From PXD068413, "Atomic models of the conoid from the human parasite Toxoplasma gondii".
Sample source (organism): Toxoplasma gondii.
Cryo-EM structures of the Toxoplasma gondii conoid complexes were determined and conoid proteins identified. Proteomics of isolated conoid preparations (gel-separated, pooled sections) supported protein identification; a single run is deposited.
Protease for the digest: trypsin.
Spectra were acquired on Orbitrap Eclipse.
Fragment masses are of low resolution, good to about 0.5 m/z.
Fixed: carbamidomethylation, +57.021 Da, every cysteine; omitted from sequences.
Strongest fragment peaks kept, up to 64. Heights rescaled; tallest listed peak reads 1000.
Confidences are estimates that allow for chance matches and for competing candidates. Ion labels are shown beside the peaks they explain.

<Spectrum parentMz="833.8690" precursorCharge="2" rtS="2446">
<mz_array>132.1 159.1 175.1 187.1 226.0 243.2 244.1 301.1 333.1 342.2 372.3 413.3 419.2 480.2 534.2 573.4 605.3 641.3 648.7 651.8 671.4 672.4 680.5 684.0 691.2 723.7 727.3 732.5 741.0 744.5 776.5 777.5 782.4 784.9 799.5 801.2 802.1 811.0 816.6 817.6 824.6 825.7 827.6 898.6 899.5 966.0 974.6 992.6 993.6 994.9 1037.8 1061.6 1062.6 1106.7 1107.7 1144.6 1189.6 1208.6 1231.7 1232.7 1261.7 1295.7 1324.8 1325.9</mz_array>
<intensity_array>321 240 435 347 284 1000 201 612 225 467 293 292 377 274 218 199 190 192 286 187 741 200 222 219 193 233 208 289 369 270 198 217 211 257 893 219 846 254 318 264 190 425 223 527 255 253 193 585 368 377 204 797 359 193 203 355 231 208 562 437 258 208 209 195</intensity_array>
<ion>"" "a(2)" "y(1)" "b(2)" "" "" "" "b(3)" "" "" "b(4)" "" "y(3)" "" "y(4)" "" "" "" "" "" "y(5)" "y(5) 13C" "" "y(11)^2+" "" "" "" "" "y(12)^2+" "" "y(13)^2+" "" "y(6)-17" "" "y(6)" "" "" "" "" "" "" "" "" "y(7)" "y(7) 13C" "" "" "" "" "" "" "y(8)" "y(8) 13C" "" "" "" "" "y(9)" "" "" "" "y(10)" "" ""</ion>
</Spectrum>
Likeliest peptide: DANASM[Oxidation]YVQHDIMR (high)
PTMs: oxidation on M6 | Calculated monoisotopic mass: 1665.7239 Da | Precursor mass error: -0.3 ppm | Bond coverage: 12 of 13 | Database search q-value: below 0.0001 | Precursor neutral mass: 1665.723 Da | Order not shown by the fragments: I12-M13